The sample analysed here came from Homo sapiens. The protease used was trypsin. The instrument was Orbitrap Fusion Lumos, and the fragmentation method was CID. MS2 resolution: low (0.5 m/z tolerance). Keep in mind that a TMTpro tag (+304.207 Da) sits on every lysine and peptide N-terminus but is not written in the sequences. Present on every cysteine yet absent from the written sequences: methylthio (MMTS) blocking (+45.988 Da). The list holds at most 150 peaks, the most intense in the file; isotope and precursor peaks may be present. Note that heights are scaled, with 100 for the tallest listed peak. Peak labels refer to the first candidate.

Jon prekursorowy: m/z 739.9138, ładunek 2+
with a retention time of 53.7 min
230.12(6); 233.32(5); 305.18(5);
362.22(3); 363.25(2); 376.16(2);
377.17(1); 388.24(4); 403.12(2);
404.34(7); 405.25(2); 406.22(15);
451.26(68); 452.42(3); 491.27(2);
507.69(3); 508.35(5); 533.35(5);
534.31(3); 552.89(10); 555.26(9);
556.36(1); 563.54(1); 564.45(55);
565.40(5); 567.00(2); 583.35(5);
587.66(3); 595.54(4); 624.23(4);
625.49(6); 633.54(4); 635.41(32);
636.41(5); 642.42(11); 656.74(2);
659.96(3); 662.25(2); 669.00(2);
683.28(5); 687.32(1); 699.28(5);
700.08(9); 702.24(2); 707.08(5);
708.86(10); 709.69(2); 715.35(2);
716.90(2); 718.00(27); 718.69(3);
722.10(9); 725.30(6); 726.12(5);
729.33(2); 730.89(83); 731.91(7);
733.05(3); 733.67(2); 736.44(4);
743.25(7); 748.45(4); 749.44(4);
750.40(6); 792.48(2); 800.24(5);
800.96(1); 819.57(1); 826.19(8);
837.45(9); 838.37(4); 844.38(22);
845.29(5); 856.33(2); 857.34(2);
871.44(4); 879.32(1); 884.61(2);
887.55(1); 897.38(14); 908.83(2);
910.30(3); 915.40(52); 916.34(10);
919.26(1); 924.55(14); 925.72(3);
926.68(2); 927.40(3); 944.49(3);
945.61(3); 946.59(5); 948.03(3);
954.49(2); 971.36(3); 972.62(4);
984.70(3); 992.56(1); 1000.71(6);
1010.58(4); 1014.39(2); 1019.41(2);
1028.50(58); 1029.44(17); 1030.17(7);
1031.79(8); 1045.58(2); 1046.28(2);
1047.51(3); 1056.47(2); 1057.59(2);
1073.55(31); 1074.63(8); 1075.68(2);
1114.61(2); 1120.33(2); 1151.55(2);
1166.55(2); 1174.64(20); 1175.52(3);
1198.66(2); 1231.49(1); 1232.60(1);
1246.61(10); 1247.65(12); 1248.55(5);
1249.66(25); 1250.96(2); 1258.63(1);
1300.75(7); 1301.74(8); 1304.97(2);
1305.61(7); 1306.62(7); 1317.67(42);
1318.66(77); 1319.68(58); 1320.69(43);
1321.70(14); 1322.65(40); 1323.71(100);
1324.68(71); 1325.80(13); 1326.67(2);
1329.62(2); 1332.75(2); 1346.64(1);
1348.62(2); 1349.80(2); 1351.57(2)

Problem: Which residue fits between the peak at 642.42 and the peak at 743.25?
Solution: That is a gap of 100.83, so it matches threonine (T) (residue mass 101.05).

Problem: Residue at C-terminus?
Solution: K = lysine.

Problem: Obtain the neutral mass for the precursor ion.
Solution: 1477.813 Da, from (m/z − 1.00728) × 2.

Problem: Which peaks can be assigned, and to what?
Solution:
451.26,y1
564.45,y2
635.41,y3
736.44,y4
837.45,y5
924.55,y6
1073.55,y7
406.22,b1
555.26,b2
642.42,b3
743.25,b4
844.38,b5
915.40,b6
1028.50,b7
624.23,b3-H2O
725.30,b4-H2O
897.38,b6-H2O
715.35,a4
730.89,prec-H2O++
452.42,y1 isotope
556.36,b2 isotope
565.40,y2 isotope
636.41,y3 isotope
838.37,y5 isotope
845.29,b5 isotope
916.34,b6 isotope
925.72,y6 isotope
1029.44,b7 isotope
1074.63,y7 isotope

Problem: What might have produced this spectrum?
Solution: TCSTTALK
Match probability: 99%